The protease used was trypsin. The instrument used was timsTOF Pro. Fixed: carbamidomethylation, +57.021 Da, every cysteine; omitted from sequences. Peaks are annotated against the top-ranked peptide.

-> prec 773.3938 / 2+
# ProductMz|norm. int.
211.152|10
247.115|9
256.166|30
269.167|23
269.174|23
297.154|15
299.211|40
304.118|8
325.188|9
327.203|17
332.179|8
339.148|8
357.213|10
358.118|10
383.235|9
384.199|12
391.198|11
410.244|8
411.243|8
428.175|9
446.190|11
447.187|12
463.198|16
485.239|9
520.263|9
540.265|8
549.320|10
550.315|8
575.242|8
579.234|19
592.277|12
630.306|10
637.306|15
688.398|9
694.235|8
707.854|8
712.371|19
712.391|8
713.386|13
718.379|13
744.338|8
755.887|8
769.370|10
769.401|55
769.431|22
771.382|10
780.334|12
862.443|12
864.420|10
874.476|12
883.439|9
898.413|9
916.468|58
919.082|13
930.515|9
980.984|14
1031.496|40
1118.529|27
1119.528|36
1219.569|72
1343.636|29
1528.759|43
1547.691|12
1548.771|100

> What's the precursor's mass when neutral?
Using (m/z − 1.00728) × 2, the mass is 1544.773 Da.

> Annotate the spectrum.
- 549.320: y4
- 769.401: y6 +GY
- 916.468: y7 +F
- 1031.496: y8 +D
- 1118.529: y9 +S
- 1219.569: y10 +T
- 256.166: b3 +LAA
- 327.203: b4 +A
- 630.306: b7 +TSD
- 1343.636: y12-H2O
- 410.244: b5-H2O
- 299.211: a4
- 391.198: int. YNL
- 1119.528: y9 13C

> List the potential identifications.
LAAATSDFGYNLFR (almost certain)